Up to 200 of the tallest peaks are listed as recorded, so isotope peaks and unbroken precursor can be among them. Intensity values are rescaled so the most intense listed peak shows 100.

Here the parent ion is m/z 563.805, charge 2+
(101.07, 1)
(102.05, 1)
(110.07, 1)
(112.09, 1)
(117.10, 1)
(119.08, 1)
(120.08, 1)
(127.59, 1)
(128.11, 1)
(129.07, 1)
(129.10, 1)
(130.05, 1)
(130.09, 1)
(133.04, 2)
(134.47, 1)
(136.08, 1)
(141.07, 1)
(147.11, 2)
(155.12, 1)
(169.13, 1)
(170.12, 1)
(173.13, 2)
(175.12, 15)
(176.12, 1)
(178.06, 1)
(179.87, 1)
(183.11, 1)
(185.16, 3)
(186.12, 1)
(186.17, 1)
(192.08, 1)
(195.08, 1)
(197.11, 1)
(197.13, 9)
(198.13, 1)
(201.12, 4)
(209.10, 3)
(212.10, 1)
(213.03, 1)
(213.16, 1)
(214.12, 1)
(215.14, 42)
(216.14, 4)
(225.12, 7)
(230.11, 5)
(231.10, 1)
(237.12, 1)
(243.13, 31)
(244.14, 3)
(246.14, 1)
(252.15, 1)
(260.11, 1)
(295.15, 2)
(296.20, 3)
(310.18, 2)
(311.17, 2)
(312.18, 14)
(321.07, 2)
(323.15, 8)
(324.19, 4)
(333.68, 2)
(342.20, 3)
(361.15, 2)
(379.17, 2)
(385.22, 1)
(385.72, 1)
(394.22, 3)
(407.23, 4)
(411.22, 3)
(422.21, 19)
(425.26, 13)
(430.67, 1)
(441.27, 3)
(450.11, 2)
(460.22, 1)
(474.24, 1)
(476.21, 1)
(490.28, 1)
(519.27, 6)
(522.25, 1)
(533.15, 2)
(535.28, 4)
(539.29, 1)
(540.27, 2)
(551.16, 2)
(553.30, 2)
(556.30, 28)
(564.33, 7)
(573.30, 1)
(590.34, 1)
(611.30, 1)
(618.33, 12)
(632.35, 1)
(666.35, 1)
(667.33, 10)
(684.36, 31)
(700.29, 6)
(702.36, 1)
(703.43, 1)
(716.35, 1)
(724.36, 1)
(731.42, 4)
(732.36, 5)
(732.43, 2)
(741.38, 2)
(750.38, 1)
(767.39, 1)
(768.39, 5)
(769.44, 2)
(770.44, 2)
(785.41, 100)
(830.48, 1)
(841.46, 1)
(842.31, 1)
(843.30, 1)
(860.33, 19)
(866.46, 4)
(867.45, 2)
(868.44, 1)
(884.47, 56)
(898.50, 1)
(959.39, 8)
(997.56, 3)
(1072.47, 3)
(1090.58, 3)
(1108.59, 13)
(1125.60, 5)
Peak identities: y(1) +R (175.12), y(2) +H (312.18), y(3) +I (425.26), y(4) +M (556.30), y(5) +Q (684.36), y(6) +T (785.41), y(7) +V (884.47), y(8) +L (997.56), b(2) +EL (243.13), b(3) +V (342.20), y(2)-17 (295.15), y(5)-17 (667.33), y(6)-18 (767.39), y(6)-17 (768.39), y(7)-18 (866.46), y(8)-18^2+ (490.28), b(2)-18 (225.12), b(3)-18 (324.19), b(5)-18 (553.30), a(1) (102.05), a(2) (215.14), VT-28 internal (173.13), VT-18 internal (183.11), LV-28 internal (185.16), VT internal (201.12), TQ-18 internal (212.10), LV internal (213.16), TQ internal (230.11), QM internal (260.11), TQM internal (361.15), VTQM internal (460.22), TQMI internal (474.24), Q immonium (101.07), H immonium (110.07), R-17 immonium (112.09), y(1) isotope (176.12), LV-28 internal isotope (186.17), a(2) isotope (216.14), b(2) isotope (244.14)
Matches: {"ELVTQMIHR": "firm"}
Monoisotopic mass: 1125.5965 Da
Matched intensity: 65%
Bonds covered: 8 of 8
Neutral mass: 1125.595 Da

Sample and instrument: Digestion: trypsin. The data come from Orbitrap Fusion Lumos.